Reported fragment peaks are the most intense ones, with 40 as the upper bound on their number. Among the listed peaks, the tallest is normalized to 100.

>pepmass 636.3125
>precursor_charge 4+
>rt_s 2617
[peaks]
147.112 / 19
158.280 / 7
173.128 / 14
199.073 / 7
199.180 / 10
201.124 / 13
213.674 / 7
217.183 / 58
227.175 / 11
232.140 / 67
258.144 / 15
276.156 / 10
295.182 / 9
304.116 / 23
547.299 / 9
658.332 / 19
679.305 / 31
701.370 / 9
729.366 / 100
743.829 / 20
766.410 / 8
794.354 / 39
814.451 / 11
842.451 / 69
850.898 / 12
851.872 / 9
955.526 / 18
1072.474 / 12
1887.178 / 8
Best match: RPEFQALLTESESEHGERVN[Deamidated]GR [90%]
Error: +0.0 ppm; Explained intensity: 68%; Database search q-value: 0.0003; From protein: EPM2A interacting protein 1 (EPM2AIP1, A0AAA9T2N9); Neutral mass: 2541.221 Da; Order not shown by the fragments: R1-Q5, S11-N20, G21-R22
Labelled peaks: y_2 (232.140) | y_12^2 (679.305) | y_13^2 (743.829) | y_14^2 (794.354) | y_15^2 (850.898) | b_5 (658.332) | b_6 (729.366) | b_7 (842.451) | b_8 (955.526) | a_6 (701.370) | a_7 (814.451) | LL-CO internal (199.180) | LL internal (227.175) | SES internal (304.116)

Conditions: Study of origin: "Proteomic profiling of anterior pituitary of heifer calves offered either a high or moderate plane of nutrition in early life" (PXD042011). Biological source: Bos taurus. Recorded for this sample: material: anterior pituitary; treatment: high plane of nutrition; time: 21 weeks of age. For digestion, trypsin was used. The fragmentation method was HCD, and the measurements were made on Q Exactive HF.